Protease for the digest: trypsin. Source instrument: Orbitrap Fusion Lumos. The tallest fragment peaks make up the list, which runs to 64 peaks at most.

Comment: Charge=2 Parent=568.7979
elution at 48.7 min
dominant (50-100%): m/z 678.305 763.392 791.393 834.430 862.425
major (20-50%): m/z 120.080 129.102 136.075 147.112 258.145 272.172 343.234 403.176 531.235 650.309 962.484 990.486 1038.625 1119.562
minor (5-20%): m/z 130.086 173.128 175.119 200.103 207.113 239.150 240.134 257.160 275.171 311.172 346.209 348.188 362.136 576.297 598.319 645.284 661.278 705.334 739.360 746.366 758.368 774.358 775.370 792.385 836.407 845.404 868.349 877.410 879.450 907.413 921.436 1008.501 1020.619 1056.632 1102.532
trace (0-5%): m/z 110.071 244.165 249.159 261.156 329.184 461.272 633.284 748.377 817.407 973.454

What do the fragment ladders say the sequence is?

The precursor's neutral mass is 1135.581 Da, given m/z 568.7979 and charge 2+.

In the y series, reading runs from the C-terminus and begins at water plus a proton (19.018):
y1 147.112: +128.094 = K
y2 275.171: +128.059 = Q
y3 346.209: +71.038 = A
Last y ion to whole peptide (MH+): 790.38 = a gap, left open

The b series is read from the N-terminus and starts from a proton (1.007):
b ion 403.176: +402.169 = a gap, left open
b ion 531.235: +128.059 = Q
b ion 678.305: +147.070 = F
b ion 791.393: +113.088 = L/I
b ion 862.425: +71.032 = A
b ion 990.486: +128.061 = Q
Taking water and the last b ion from MH+ leaves 128.09 = K

Combined: [gap 402.169]QFLAQK. These steps give only the mass of each gap. Each L may be isoleucine.

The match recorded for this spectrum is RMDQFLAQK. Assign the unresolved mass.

RMD weighs 402.169, for the gap of 402.169.
Whole peptide: calculated 1135.581 Da, measured 1135.581.

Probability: 0.99
Annotation: imm. F = 120.080, y1-H2O = 129.102, y1-NH3 = 130.086, y1 = 147.112, internal AQ = 200.103, y2-H2O = 257.160, y2-NH3 = 258.145, y2 = 275.171, y3-NH3 = 329.184, y3 = 346.209, b3 = 403.176, b4 = 531.235, a5 = 650.309, b5-NH3 = 661.278, b5 = 678.305, a6 = 763.392, b6-NH3 = 774.358, b6 = 791.393, a7 = 834.430, b7-NH3 = 845.404, b7 = 862.425, y8-H2O = 962.484, b8-NH3 = 973.454, b8 = 990.486